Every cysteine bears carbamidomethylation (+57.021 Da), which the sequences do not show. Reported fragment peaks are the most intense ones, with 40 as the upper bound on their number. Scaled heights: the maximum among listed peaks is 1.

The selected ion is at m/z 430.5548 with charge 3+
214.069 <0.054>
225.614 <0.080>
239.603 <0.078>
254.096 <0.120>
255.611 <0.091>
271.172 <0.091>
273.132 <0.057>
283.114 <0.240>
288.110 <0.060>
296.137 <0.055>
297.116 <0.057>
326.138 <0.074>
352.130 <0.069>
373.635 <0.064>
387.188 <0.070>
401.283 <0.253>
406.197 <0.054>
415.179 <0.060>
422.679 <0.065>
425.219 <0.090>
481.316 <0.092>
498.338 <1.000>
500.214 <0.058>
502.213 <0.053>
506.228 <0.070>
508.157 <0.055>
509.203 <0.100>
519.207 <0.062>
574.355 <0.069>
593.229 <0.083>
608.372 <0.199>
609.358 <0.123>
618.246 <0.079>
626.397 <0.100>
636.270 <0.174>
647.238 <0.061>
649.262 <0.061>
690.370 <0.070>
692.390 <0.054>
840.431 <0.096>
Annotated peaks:
- 401.283: y3
- 498.338: y4
- 626.397: y5
- 296.137: b3
- 593.229: b5
- 297.116: b5++
- 271.172: y2-NH3
- 481.316: y4-NH3
- 840.431: y7-NH3
- 415.179: b4-H2O
- 288.110: b5-H2O++
Candidate peptides:
1. TGHHCAQPILR 99%
PTMs: only the fixed ones
Chemical formula: C54H88N20O15S
Measured neutral mass: 1288.643 Da

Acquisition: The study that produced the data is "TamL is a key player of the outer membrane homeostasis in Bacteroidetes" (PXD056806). Sampled organism(s): Flavobacterium johnsoniae. The sample: medium: CYE medium. Proteins were digested with trypsin. Instrument: timsTOF Pro.